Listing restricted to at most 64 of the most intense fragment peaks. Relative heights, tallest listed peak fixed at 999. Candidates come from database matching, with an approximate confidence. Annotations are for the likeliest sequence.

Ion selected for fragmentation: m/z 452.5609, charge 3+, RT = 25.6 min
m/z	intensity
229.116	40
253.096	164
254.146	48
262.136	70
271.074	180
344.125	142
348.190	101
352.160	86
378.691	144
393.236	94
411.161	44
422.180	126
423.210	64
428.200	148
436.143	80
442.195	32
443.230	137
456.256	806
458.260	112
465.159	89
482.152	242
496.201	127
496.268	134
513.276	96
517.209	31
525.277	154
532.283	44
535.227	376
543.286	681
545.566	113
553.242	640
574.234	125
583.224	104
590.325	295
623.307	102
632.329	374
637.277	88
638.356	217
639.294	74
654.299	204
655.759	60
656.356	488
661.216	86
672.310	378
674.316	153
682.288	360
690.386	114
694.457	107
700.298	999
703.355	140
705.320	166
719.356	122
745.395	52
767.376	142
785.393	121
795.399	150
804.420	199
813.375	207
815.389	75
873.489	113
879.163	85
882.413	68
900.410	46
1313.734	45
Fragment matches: internal SFL (348.19), b3 (352.16), b8-NH3^2+ (442.20), y4 (456.26), y5-H2O (525.28), b5-H2O (535.23), y5 (543.29), b5 (553.24), y6-H2O (638.36), a6 (672.31), b6-H2O (682.29), b6 (700.30), a7 (785.39), b7 (813.38), b8-H2O (882.41), b8 (900.41)
Shortlist:
1) VHDNSFLSPSPR (probable)
PTMs: none; Elemental formula: C59H90N18O19; Precursor mass error: -1.5 ppm; Cleavages seen: 5 of 11; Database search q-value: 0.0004

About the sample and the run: Peptides were generated by digestion with trypsin. The instrument in this experiment was timsTOF Pro.